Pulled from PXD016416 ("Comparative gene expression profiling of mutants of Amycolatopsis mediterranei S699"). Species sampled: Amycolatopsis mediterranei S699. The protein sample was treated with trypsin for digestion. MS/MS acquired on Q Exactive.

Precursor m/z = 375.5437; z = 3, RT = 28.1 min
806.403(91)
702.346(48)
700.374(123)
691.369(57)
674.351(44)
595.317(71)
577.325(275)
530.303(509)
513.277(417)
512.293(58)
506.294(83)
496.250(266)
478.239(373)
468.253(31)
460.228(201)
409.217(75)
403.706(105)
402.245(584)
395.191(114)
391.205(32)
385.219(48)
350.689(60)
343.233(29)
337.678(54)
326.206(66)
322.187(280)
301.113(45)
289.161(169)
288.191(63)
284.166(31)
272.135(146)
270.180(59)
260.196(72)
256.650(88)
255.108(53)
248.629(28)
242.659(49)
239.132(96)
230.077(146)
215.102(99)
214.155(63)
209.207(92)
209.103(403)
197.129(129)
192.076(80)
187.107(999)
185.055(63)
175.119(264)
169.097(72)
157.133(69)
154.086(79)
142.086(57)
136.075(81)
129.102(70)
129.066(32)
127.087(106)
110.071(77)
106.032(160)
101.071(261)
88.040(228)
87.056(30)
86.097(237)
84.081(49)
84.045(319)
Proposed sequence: AHLSSVQLNR
Confidence in the match: 0.99
Other candidates: n/a
Matched intensity: 62%
Bonds covered: 8 of 9
Taxon: Amycolatopsis mediterranei
Order not shown by the fragments: A1-H2
Fragment annotation: y1 175.119, y2 289.161, y3 402.245, y4 530.303, b2 209.103, b3 322.187, b4 409.217, b5 496.250, b5^2+ 248.629, b6 595.317, y2-NH3 272.135, y3-NH3 385.219, y4-H2O 512.293, y4-NH3 513.277, b4-H2O 391.205, b5-H2O 478.239, a5 468.253, int SV-H2O 169.097, int SV 187.107, imm. Q-NH3 84.045, imm. L/I 86.097, imm. N 87.056, imm. Q 101.071, imm. H 110.071